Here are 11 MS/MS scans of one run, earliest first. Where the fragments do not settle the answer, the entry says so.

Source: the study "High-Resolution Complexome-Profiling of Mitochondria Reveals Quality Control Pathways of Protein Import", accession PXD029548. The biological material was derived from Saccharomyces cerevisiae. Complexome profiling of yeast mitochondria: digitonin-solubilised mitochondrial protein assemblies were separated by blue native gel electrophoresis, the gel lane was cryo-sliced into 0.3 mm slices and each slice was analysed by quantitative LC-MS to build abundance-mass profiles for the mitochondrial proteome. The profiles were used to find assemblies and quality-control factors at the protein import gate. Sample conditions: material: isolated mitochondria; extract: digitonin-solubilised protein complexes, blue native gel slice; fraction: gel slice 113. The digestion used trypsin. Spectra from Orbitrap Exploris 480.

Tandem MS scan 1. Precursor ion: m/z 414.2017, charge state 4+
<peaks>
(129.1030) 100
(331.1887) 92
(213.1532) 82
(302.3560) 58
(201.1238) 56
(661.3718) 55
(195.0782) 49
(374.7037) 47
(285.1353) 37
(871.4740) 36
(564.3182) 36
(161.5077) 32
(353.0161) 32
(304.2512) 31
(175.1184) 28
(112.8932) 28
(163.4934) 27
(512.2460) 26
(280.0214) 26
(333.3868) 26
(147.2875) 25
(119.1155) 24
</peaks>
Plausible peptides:
- EM(+15.99)KGDTDISPAAM(+15.99)KK (prob. 0.60)
- none of these (prob. 0.40)
Peak annotations:
- y1-18, 129.10
- y6^2, 331.19
- y6, 661.37
- y7^2, 374.70
- y5, 564.32

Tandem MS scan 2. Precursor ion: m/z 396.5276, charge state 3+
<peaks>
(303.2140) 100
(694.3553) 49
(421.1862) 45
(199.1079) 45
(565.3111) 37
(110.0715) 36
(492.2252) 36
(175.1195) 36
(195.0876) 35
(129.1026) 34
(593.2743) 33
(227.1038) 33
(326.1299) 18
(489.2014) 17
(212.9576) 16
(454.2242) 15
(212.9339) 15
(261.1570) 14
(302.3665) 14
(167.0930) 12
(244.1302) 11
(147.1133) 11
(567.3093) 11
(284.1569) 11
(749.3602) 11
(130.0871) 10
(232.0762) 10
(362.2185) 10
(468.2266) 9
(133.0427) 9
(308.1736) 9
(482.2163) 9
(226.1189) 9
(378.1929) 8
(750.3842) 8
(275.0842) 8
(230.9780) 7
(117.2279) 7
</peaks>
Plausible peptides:
- IGHMGVTAC(+57.02)NK (prob. 0.99)
Backbone bonds with an ion: 7 of 10
Peak annotations:
- y3, 421.19
- immonium H, 110.07
- y4, 492.23
- y1-18, 129.10
- y5, 593.27
- internal GHM, 326.13
- y2, 261.16
- y2-17, 244.13
- y1, 147.11
- y7, 749.36
- y1-17, 130.09
- immonium C(cam), 133.04
- b3, 308.17

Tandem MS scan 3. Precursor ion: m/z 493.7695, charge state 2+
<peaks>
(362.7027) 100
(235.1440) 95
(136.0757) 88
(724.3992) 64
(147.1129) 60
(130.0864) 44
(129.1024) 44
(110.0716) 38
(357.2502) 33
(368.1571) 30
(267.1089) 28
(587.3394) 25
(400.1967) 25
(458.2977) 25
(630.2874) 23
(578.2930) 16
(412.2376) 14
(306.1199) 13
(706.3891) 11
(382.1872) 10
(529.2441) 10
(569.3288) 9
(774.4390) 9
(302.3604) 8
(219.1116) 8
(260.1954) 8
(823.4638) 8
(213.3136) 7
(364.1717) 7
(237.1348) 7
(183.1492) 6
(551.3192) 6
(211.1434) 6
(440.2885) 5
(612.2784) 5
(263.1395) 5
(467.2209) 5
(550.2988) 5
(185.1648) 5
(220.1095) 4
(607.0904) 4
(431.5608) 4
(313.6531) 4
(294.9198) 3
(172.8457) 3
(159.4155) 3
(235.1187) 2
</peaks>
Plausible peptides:
- YVHETPLK (prob. 0.99)
Backbone bonds with an ion: 7 of 7
Peak annotations:
- y6^2, 362.70
- a2, 235.14
- immonium Y, 136.08
- y6, 724.40
- y1, 147.11
- y1-17, 130.09
- y1-18, 129.10
- immonium H, 110.07
- y3, 357.25
- internal HET, 368.16
- internal HE, 267.11
- y5, 587.34
- b3, 400.20
- y4, 458.30
- b5, 630.29
- y7^2, 412.24
- y6-18, 706.39
- b3-18, 382.19
- b4, 529.24
- y5-18, 569.33
- y2, 260.20
- y7, 823.46
- b6^2, 364.17
- internal VH, 237.13
- internal PL-28, 183.15
- internal PL, 211.14
- y4-18, 440.29
- b5-18, 612.28
- b2, 263.14

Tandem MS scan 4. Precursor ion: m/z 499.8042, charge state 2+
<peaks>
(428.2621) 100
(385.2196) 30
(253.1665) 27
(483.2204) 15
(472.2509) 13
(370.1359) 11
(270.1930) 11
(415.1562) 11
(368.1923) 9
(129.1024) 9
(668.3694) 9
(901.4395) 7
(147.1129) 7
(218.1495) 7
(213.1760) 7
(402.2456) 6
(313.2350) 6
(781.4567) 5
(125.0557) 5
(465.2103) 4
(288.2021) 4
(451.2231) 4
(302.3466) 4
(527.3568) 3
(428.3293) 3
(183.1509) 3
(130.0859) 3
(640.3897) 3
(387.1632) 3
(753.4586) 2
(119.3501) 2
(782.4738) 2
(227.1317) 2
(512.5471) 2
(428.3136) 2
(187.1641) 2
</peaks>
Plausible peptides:
- IRSDPVLAK (prob. 0.99)
Backbone bonds with an ion: 5 of 8
Peak annotations:
- b2-17, 253.17
- b4, 472.25
- b2, 270.19
- y1-18, 129.10
- b6, 668.37
- y1, 147.11
- y2, 218.15
- b7, 781.46
- y5, 527.36
- y1-17, 130.09
- a7, 753.46

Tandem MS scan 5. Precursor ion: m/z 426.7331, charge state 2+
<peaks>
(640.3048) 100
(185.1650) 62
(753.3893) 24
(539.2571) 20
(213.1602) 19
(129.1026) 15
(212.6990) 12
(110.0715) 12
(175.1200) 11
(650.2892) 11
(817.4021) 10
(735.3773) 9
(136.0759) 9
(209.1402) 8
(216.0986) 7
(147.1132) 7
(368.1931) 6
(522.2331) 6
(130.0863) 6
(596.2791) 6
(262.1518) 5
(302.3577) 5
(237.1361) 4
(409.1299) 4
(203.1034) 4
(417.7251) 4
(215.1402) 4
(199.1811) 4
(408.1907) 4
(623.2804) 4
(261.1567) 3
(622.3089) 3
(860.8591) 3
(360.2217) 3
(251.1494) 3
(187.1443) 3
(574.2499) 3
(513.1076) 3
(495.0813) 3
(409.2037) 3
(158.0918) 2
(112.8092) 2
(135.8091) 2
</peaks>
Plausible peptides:
- VLTNYSR (prob. 0.99)
Backbone bonds with an ion: 5 of 6
Peak annotations:
- y5, 640.30
- a2, 185.17
- y6, 753.39
- y4, 539.26
- b2, 213.16
- y1, 175.12
- y6-18, 735.38
- immonium Y, 136.08
- internal TN, 216.10
- y6-18^2, 368.19
- y4-17, 522.23
- y2, 262.15
- precursor-18^2, 417.73
- internal LT, 215.14
- y3-17, 408.19
- y5-17, 623.28
- internal LT-28, 187.14
- y1-17, 158.09

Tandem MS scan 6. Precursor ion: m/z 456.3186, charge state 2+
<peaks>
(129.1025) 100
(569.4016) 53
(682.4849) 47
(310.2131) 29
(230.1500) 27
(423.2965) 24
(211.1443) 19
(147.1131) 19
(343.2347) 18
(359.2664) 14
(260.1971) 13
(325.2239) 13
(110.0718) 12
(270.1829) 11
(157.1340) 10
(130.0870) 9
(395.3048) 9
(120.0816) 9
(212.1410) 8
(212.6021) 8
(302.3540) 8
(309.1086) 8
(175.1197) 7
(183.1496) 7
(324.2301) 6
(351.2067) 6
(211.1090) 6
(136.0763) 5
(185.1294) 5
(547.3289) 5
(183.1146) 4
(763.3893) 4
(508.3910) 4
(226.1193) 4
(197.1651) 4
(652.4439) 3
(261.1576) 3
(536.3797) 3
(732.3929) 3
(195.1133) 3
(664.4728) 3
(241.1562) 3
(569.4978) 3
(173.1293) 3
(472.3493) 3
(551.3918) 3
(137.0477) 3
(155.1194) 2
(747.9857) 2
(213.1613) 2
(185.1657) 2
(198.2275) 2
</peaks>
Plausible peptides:
- TKLPIVIK (prob. 0.99)
Backbone bonds with an ion: 6 of 7
Peak annotations:
- y1-18, 129.10
- y5, 569.40
- y6, 682.48
- internal PIV, 310.21
- b2, 230.15
- internal LPIV, 423.30
- y1, 147.11
- b3, 343.23
- y3, 359.27
- y2, 260.20
- b3-18, 325.22
- y1-17, 130.09
- b2-18, 212.14
- internal LPI, 324.23
- b6, 652.44
- y4, 472.35

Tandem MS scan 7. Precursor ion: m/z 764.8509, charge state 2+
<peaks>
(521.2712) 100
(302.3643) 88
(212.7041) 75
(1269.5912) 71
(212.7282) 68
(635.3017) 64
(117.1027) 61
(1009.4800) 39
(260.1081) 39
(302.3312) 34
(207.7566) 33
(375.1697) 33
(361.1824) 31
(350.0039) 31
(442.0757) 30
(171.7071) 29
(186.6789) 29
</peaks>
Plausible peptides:
- VC(+57.02)PYNC(+57.02)LTPGGYK (prob. 0.90)
Backbone bonds with an ion: 3 of 12
Peak annotations:
- y5, 521.27
- y11, 1269.59
- y11^2, 635.30
- y9, 1009.48
- b2, 260.11
- internal PYN, 375.17

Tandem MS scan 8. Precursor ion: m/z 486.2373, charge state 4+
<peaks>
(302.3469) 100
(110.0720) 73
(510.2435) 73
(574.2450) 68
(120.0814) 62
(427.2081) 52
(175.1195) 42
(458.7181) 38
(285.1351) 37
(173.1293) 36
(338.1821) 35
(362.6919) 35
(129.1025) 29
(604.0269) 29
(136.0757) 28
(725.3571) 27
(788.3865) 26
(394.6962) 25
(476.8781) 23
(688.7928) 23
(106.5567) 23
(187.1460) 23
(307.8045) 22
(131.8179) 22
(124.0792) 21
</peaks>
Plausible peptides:
- SIHFLENNAGATLM(+15.99)HDR (prob. 0.90)
Backbone bonds with an ion: 6 of 16
Peak annotations:
- immonium H, 110.07
- y4-64, 510.24
- y4, 574.25
- immonium F, 120.08
- y3, 427.21
- y1, 175.12
- y8^2, 458.72
- internal HF, 285.14
- a2, 173.13
- b3, 338.18
- y6-64^2, 362.69
- y6, 788.39
- y6^2, 394.70

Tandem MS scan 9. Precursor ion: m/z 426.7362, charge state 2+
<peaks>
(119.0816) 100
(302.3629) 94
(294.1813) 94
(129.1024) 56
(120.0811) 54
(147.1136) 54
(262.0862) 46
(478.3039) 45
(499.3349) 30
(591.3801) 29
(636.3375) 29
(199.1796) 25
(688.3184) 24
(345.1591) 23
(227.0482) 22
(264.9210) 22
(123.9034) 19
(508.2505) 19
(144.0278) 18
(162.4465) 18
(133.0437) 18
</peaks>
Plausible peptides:
- TC(+57.02)IAIFK (prob. 0.95)
Backbone bonds with an ion: 4 of 6
Peak annotations:
- y2, 294.18
- y1-18, 129.10
- immonium F, 120.08
- y1, 147.11
- b2, 262.09
- y4, 478.30
- y5, 591.38
- internal C(+57.02)IA, 345.16
- immonium C(cam), 133.04

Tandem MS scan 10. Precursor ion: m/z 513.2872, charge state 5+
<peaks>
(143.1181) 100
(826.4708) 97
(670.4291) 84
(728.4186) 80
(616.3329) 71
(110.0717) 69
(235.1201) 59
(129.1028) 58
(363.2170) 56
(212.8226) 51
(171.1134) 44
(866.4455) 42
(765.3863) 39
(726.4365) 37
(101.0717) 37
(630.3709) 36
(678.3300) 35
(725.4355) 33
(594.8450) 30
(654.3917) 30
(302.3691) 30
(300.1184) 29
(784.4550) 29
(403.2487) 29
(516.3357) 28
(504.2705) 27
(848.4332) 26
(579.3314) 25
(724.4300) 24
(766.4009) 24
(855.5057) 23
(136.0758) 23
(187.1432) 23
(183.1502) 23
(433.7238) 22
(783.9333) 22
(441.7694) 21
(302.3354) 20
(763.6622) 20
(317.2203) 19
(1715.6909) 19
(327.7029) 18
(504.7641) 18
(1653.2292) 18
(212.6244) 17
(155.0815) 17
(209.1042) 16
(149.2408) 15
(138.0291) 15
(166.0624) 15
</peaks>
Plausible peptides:
- AVAHTVADTLQPGLPHKPLPSDLGK (prob. 0.90)
Backbone bonds with an ion: 9 of 24
Peak annotations:
- a2, 143.12
- y8, 826.47
- y14^2, 728.42
- y6, 616.33
- immonium H, 110.07
- y1-18, 129.10
- internal PHK, 363.22
- b2, 171.11
- b9, 866.45
- b8, 765.39
- immonium Q, 101.07
- internal PGLPHK, 630.37
- y11^2, 594.85
- internal PSD, 300.12
- b9-18, 848.43
- b6, 579.33
- b9^2, 433.72
- y15-17^2, 783.93
- y3, 317.22

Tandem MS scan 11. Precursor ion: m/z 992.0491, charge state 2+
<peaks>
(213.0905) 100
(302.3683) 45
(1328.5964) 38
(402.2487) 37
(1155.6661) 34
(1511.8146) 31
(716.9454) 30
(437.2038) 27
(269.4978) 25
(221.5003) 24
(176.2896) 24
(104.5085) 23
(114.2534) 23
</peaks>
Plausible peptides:
- TNKQENLEAEVLLVAVGR (prob. 0.60)
- none of these (prob. 0.40)
Peak annotations:
- y4, 402.25
- y11, 1155.67
- y14, 1511.81